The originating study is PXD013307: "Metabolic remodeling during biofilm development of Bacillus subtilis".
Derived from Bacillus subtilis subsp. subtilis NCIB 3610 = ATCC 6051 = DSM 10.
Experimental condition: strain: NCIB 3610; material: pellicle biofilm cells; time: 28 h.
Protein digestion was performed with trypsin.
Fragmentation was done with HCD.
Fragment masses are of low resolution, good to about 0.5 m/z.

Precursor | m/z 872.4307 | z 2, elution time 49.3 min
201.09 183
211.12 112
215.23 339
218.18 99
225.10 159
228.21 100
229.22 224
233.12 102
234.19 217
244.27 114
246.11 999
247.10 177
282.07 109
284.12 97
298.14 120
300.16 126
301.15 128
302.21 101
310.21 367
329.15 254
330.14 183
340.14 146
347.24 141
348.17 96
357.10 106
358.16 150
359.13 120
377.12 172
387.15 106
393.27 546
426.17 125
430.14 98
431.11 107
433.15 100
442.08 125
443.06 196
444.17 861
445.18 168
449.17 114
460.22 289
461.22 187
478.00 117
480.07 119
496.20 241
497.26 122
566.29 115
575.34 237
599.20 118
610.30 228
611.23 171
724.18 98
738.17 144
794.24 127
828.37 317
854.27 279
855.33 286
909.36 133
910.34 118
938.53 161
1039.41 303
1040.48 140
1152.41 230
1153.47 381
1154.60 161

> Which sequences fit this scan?
* ELDPSYTSLYMPLSK, high, 99%

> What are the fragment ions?
ion	m/z
a2	215.23
b2-H2O	225.10
y2	234.19
y3-H2O	329.15
b3-H2O	340.14
y3	347.24
b3	358.16
y7 2+ or y4-H2O	426.17
y4	444.17
y4 iso1	445.18
y5	575.34
y6	738.17
y8	938.53
y9	1039.41
y9 iso1	1040.48

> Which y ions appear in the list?
y2, y3, y4, y5, y6, y8 and y9.

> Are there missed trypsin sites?
No, none.

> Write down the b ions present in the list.
b3.

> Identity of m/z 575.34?
m/z 575.34 is identified as y5, representing the last 5 residues (MPLSK), charge 1+.